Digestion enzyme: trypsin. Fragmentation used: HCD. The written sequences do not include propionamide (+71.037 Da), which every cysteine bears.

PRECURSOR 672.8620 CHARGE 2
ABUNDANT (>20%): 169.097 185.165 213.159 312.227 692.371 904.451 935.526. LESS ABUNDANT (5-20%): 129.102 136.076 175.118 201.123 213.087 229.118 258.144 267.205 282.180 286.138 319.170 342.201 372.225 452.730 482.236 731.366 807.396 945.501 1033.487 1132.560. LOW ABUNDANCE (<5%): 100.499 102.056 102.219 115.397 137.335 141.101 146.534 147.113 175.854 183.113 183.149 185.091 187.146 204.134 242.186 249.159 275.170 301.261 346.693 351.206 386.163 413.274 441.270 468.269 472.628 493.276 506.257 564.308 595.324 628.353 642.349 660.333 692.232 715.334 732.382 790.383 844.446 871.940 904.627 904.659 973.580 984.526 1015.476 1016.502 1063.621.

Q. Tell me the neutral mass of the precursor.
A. 1343.709 Da, found by subtracting 1.00728 from the m/z and multiplying the difference by 2.

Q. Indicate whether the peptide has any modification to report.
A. The answer is no.

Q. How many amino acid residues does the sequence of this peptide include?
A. The peptide has 12 residues.

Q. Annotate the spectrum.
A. {"692.371": "y6", "213.159": "b2", "904.451": "y8", "185.165": "a2", "312.227": "b3", "229.118": "internal VE", "1033.487": "y9", "1132.560": "y10", "201.123": "internal VE-CO", "482.236": "y4", "213.087": "internal PD", "342.201": "internal LVE", "136.076": "imm(Y)", "319.170": "y3", "807.396": "y7", "452.730": "y8++", "175.118": "y1", "1015.476": "y9-H2O", "441.270": "b4", "185.091": "internal PD-CO", "413.274": "a4", "346.693": "y6++", "102.056": "imm(E)", "595.324": "y5"}

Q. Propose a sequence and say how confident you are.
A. VLVEPDPIYGSR, 99%

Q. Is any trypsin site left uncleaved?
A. Count: 0.

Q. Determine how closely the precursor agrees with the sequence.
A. The calculated m/z is 672.8615, so the error is +0.7 ppm.

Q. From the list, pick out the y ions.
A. y1, y3, y4, y5, y6, y7, y8, y9 and y10.